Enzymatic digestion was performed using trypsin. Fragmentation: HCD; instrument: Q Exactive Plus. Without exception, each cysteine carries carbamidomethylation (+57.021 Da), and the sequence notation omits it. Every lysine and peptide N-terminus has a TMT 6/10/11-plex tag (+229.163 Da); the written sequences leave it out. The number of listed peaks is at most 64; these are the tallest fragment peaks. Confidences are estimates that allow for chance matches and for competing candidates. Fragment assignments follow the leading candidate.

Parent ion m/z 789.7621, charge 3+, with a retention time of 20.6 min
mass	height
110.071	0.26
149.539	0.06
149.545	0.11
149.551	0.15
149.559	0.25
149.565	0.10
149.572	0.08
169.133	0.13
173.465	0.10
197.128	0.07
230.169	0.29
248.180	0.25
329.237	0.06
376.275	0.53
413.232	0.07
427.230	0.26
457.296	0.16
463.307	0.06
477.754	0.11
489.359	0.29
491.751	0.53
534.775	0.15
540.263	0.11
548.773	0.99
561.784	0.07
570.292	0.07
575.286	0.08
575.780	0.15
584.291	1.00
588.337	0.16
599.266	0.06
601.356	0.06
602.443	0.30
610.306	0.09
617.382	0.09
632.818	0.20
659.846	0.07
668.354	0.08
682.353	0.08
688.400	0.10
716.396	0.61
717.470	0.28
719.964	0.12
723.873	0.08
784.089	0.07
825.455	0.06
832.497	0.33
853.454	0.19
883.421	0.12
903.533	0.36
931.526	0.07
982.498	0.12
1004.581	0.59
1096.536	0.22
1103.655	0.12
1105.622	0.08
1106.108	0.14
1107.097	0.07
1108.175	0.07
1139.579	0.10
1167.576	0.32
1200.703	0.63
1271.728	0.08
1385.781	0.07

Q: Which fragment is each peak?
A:
110.071,immonium H
169.133,int. PV-28
197.128,int. PV
230.169,whole tag
329.237,b1
376.275,y1
427.230,b5^2
457.296,b2
489.359,y2
491.751,b6^2
540.263,b7-17^2
548.773,b7^2
575.286,b8-18^2
575.780,b8-17^2
584.291,b8^2
588.337,b3
599.266,int. PVTADD
602.443,y3
632.818,b9^2
682.353,b10^2
688.400,a4
716.396,b4
717.470,y4
723.873,b11-18^2
784.089,precursor-17^3
825.455,a5
832.497,y5
853.454,b5
883.421,b14^2
903.533,y6
982.498,b6
1004.581,y7
1096.536,b7
1103.655,y8
1139.579,a8
1167.576,b8
1200.703,y9
1271.728,y10
1385.781,y11

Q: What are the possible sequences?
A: VQMQHENAPVTADDLIK
Probability correct: 99%

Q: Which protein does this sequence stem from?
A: Sm domain-containing protein (CTHT_0032950, G0S5H2, Chaetomium thermophilum), residues 229 to 245.

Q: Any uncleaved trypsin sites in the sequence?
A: None were missed.